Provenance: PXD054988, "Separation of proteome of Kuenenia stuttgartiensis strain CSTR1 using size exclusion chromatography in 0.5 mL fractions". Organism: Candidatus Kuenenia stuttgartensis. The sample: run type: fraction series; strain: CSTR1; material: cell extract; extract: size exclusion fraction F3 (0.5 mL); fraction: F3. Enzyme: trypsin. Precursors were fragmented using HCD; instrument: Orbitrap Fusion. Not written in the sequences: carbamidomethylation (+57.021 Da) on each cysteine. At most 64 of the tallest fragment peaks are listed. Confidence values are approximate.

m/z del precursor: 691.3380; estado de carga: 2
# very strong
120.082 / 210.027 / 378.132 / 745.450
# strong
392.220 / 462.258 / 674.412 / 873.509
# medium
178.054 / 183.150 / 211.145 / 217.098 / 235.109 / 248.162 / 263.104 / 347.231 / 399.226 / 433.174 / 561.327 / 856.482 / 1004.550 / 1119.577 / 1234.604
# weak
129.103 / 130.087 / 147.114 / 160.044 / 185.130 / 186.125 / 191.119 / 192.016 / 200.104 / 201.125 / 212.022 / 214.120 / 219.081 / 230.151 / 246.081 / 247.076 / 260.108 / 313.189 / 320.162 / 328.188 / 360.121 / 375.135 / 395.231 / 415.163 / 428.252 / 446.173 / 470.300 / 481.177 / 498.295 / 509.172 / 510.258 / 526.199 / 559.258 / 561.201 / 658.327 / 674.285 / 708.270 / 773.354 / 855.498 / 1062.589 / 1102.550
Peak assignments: y1 (147.114), y2 (248.162), y3 (347.231), y4 (462.258), y5 (561.327), y6 (674.412), y7 (745.450), y8 (873.509), y9 (1004.550), y10 (1119.577), y11 (1234.604), b2 (263.104), b3 (378.132), b4 (509.172), b6 (708.270), y1-H2O (129.103), y1-NH3 (130.087), y2-H2O (230.151), y8-H2O (855.498), y8-NH3 (856.482), y8-H2O^2 (428.252), y10-NH3 (1102.550), b3-H2O (360.121), a2 (235.109), a4 (481.177), int. AL (185.130), int. QA (200.104), int. VT (201.125), int. DM-CO (219.081), int. DM (247.076), int. MQ (260.108), int. QAL (313.189), int. LVD (328.188), int. DMQ (375.135), int. ALVD (399.226), int. DMQA (446.173), imm. F (120.082)
Call: FDDMQALVDVTK
Estimated confidence: secure
Also possible: nothing close
Elemental formula: C60H96N14O21S; Calculated mass: 1380.6595 Da; Intensity explained: 69%; Cleavages seen: 11 of 11; Source protein: Peptidyl-prolyl cis-trans isomerase ppiD (ppiD, Q1Q206); Location: 234-245; Measured neutral mass: 1380.661 Da; Stretches of unproven order: none